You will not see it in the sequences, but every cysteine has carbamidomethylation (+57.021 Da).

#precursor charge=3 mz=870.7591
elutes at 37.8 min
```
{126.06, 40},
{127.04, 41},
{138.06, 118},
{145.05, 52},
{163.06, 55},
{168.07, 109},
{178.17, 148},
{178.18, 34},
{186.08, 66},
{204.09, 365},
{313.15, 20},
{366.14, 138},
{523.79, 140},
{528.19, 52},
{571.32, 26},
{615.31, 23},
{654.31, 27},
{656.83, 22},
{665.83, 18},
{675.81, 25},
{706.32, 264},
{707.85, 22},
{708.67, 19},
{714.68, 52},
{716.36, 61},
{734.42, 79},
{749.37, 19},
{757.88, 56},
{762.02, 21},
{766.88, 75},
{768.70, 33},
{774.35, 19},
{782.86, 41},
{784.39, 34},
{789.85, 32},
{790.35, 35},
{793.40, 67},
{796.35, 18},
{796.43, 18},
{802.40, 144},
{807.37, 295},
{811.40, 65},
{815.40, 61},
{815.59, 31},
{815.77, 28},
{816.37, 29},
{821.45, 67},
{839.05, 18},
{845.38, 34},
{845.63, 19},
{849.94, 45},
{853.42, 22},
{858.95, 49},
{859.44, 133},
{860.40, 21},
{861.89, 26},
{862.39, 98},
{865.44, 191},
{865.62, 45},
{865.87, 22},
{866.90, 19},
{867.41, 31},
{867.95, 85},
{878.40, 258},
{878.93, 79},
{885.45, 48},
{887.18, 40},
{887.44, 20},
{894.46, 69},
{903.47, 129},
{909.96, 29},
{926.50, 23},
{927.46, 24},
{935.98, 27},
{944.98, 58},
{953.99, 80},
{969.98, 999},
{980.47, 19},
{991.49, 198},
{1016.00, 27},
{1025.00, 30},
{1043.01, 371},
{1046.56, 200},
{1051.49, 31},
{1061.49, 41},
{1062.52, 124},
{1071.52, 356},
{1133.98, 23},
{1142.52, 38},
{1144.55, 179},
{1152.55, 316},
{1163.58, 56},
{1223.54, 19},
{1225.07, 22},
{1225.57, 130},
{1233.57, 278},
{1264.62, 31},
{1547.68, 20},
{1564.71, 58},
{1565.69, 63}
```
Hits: not identified

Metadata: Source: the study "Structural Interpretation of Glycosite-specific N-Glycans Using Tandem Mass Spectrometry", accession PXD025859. The sample: organism: Mus musculus; material: brain; treatment: hexosaminidase. Peptides were produced with trypsin as the protease. The fragmentation method was HCD, and the measurements were made on Orbitrap Fusion Lumos.